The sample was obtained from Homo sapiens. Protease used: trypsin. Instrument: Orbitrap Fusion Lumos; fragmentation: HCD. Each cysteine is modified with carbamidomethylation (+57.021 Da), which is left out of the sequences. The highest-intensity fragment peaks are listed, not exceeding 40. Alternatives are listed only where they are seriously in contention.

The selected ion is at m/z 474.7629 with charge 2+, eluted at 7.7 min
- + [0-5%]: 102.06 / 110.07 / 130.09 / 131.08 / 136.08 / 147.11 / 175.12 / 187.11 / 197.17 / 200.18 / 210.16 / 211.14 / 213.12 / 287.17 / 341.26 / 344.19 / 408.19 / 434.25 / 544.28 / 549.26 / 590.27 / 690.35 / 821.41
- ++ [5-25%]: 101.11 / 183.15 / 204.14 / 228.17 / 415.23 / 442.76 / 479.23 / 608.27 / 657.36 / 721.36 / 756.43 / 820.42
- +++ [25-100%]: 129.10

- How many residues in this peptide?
  9 amino acid residues.

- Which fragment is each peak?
  147.11	y(1)
204.14	y(2)
408.19	y(4)
479.23	y(5)
608.27	y(6)
721.36	y(7)
820.42	y(8)
228.17	b(2)
341.26	b(3)
129.10	y(1)-H2O
130.09	y(1)-NH3
187.11	y(2)-NH3
287.17	y(3)-CH4SO
344.19	y(4)-CH4SO
415.23	y(5)-CH4SO
544.28	y(6)-CH4SO
590.27	y(6)-H2O
657.36	y(7)-CH4SO
756.43	y(8)-CH4SO
210.16	b(2)-H2O
211.14	b(2)-NH3
101.11	a(1)
200.18	a(2)
442.76	precursor-CH4SO^2
102.06	imm E

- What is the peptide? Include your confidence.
  1. KVLEAGM[Oxidation]GK	0.99

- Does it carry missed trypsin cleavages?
  Yes; the enzyme missed 1, after K1.

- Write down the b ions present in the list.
  b2 and b3.